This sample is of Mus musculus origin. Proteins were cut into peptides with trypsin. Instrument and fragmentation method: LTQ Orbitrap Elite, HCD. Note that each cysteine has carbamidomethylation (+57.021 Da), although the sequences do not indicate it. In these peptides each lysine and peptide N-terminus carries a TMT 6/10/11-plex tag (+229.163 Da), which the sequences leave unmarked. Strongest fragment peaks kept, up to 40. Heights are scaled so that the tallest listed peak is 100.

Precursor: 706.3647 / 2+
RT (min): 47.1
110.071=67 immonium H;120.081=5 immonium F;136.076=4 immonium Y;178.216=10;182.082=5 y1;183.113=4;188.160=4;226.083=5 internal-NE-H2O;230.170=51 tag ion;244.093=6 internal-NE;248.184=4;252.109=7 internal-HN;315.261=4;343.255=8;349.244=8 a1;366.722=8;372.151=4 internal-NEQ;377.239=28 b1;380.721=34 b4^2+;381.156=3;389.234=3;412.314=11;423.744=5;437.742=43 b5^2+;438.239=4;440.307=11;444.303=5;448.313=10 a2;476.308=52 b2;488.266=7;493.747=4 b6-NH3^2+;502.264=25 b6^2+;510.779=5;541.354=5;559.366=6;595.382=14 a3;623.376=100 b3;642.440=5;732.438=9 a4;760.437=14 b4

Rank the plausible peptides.
FVFHNEQVY, secure, 99%